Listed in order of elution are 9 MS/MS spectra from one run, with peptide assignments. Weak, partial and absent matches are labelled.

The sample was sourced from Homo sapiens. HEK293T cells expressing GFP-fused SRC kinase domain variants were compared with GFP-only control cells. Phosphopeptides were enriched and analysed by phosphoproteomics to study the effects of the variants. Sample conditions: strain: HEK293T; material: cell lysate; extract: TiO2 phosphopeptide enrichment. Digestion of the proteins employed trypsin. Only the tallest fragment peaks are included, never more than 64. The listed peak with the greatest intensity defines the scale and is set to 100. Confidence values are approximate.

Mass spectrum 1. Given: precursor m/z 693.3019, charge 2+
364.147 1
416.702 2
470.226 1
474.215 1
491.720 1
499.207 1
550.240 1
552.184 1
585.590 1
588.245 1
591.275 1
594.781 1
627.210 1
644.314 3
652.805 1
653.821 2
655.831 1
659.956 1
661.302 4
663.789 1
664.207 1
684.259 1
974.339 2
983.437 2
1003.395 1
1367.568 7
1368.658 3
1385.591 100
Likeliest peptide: RPM[+15.9949]DGTY[+79.9663]GPPAK
Match confidence: low, 50%
Other possibilities: RPM[+15.9949]DGT[+79.9663]YGPPAK, very low, 10%; something else, low, 40%
Precursor neutral mass: 1384.589 Da
Fragment ions under the best match:
precursor: 1385.591
precursor-64^2+: 661.302
precursor-98^2+: 644.314
b8: 974.339

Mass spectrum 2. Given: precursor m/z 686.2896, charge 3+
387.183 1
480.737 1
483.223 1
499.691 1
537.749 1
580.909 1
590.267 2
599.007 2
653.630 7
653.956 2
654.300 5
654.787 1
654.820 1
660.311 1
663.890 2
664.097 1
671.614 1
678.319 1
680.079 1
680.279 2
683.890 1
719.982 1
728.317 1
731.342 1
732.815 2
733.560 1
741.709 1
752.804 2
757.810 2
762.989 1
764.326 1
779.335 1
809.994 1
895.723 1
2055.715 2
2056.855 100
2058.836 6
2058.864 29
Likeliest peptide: AS[+79.9663]VRGSSEEDEDARTPDR
Match confidence: very low, 20%
Other possibilities: ASVRGS[+79.9663]SEEDEDARTPDR, very low, 15%; ASVRGSS[+79.9663]EEDEDARTPDR, very low, 15%; ASVRGSSEEDEDART[+79.9663]PDR, very low, 10%; something else, low, 40%
Precursor neutral mass: 2055.847 Da
Fragment ions under the best match:
precursor: 2056.855
precursor-98^3+: 653.630
precursor-18^3+: 680.279
y9^2+: 537.749

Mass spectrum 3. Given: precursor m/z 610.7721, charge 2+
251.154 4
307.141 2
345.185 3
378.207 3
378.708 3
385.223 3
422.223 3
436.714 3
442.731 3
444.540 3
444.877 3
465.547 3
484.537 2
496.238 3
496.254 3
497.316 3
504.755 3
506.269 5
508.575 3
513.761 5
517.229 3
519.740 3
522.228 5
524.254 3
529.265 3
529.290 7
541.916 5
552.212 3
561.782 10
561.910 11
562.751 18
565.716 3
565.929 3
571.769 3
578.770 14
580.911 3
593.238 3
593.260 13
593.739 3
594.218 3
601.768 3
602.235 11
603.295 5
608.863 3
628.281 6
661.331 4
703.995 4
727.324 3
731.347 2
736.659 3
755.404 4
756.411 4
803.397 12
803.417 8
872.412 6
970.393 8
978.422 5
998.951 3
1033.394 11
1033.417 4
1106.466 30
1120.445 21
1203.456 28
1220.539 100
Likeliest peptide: IHS[+79.9663]PIPDM[+15.9949]SK
Match confidence: high, 90%
Elemental formula: C49H82N13O19PS
Share of listed intensity explained: 39%
Source protein: Zinc finger CCHC domain-containing protein 8 (ZCCHC8, Q6NZY4)
Protein positions: 656-665
Precursor neutral mass: 1219.530 Da
Residues whose order the peaks leave open: I1-H2, P4-I5, P6-K10
Fragment ions:
precursor: 1220.539
precursor-64^2+: 578.770
y5: 593.260
y7: 803.397
precursor-98^2+: 561.782
y8: 970.393
b5: 628.281
y8-98: 872.412
b2: 251.154
y5-64: 529.265
precursor-18^2+: 601.768
y8-98^2+: 436.714

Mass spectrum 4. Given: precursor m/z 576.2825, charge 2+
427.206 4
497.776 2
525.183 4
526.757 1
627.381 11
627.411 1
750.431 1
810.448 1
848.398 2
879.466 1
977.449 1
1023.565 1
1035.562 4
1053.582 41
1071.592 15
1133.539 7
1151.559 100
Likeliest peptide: SRNS[+79.9663]PLLER
Match confidence: moderate, 80%
Other possibilities: S[+79.9663]RNSPLLER, very low, 5%
Source protein: Serine/threonine-protein kinase MARK2 (MARK2, Q7KZI7)
Protein positions: 483-491
Precursor neutral mass: 1150.550 Da
Fragment ions under the best match:
precursor: 1151.559
y5: 627.381
b4-98: 427.206
b4: 525.183
b7: 848.398
b8: 977.449
b7-98: 750.431
b8-98: 879.466
y7-98: 810.448

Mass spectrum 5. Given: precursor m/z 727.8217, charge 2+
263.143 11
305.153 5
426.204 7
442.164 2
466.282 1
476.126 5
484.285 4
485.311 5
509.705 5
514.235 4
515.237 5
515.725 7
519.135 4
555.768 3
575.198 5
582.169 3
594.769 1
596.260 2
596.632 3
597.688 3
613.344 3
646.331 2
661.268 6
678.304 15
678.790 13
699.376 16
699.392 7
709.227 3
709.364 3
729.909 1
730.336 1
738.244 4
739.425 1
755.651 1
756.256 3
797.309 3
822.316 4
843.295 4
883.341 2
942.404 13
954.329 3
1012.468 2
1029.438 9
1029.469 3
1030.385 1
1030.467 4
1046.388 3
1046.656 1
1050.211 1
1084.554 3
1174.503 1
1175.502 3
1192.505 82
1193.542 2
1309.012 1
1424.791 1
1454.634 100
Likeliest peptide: VYYSY[+79.9663]SQISHK
Match confidence: very high, 99%
Elemental formula: C64H92N15O22P
Share of listed intensity explained: 63%
Source protein: Tuftelin-interacting protein 11 (TFIP11, Q9UBB9)
Protein positions: 278-288
Precursor neutral mass: 1453.629 Da
Residues whose order the peaks leave open: V1-Y2, I8-K11
Fragment ions:
precursor: 1454.634
y9: 1192.505
y6: 699.376
y7: 942.404
b2: 263.143
y8: 1029.438
b3: 426.204
b5-18: 738.244
b6: 843.295
y4: 484.285
b7-17: 954.329
b5: 756.256
y9-18: 1174.503
y4-18: 466.282

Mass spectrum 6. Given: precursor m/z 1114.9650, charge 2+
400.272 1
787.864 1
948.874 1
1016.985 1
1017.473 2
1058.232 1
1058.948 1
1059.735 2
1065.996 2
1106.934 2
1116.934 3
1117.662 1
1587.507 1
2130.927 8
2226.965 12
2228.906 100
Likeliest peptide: TASETRS[+79.9663]EGSEY[+79.9663]EEIPKR
Match confidence: very low, 5%
Other possibilities: TASETRSEGS[+79.9663]EY[+79.9663]EEIPKR, very low, 5%; TAS[+79.9663]ETRSEGS[+79.9663]EYEEIPKR, very low, 5%; TAS[+79.9663]ETRSEGSEY[+79.9663]EEIPKR, very low, 5%; something else, moderate, 80%
Precursor neutral mass: 2227.915 Da
Fragment ions under the best match:
precursor: 2228.906
b13: 1587.507
y3: 400.272

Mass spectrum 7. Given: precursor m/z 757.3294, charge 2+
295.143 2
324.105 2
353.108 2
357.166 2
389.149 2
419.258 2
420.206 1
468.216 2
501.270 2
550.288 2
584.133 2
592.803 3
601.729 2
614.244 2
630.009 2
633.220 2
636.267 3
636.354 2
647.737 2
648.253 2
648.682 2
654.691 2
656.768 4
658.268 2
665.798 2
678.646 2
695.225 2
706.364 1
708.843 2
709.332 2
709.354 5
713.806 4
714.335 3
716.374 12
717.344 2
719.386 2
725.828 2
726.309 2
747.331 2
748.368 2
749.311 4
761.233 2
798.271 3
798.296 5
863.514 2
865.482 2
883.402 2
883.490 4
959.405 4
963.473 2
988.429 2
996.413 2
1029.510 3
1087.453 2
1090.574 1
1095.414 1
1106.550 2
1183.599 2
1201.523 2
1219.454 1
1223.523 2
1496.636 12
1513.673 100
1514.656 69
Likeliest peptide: SPQNQY[+79.9663]PAELMR
Match confidence: high, 90%
Elemental formula: C61H97N18O23PS
Share of listed intensity explained: 10%
Source protein: DNA replication licensing factor MCM7 (MCM7, P33993)
Protein positions: 121-132
Precursor neutral mass: 1512.644 Da
Residues whose order the peaks leave open: P2-Q3, P7-E9, L10-R12
Fragment ions:
y6: 716.374
y7: 959.405
y11^2+: 713.806
y10-17^2+: 656.768
b6: 798.271
y9: 1201.523
b3-18: 295.143
y8: 1087.453
b9: 1095.414

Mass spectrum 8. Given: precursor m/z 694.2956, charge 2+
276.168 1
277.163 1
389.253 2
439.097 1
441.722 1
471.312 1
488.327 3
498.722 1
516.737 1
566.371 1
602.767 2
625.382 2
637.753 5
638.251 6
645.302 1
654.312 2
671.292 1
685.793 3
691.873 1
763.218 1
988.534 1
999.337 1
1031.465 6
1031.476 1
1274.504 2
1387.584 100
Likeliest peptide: IY[+79.9663]YY[+79.9663]HVITR
Match confidence: low, 60%
Other possibilities: IY[+79.9663]Y[+79.9663]YHVITR, very low, 25%
Source protein: Histone-lysine N-methyltransferase SETD2 (SETD2, Q9BYW2)
Protein positions: 2405-2413
Precursor neutral mass: 1386.577 Da
Fragment ions under the best match:
precursor: 1387.584
y8^2+ isotope: 638.251
y8^2+: 637.753
y4: 488.327
precursor-17^2+: 685.793
y3: 389.253
y8: 1274.504
y5: 625.382
b6: 999.337
y7: 1031.476
b4: 763.218
y2: 276.168

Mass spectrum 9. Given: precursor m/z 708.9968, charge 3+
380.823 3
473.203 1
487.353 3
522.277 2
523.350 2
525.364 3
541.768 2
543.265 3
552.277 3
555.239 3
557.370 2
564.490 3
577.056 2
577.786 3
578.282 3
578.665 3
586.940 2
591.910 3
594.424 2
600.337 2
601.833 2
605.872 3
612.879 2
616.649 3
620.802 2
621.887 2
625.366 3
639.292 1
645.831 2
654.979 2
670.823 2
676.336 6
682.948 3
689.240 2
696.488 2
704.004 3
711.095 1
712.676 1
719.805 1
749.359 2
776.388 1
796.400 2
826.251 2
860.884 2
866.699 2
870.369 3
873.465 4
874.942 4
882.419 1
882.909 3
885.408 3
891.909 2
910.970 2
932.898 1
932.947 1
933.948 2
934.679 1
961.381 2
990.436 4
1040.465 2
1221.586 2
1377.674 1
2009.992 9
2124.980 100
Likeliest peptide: YPTEGISHVTS[+79.9663]PSSDVIQK
Match confidence: high, 90%
Elemental formula: C89H142N23O35P
Share of listed intensity explained: 52%
Source protein: Centrosomal protein of 85 kDa (CEP85, Q6P2H3)
Protein positions: 7-25
Precursor neutral mass: 2123.969 Da
Residues whose order the peaks leave open: Y1-P2, E4-H8, V9-T10, P12-K19
Fragment ions:
precursor: 2124.980
precursor-98^3+: 676.336
y8: 873.465
b11-98^2+ isotope: 578.282
b8: 885.408
b10^2+: 543.265
b11-98^2+: 577.786
y10-98^2+: 522.277
y9: 1040.465
y11^2+: 620.802
b4-18: 473.203
y16^2+: 882.419
y17^2+: 932.947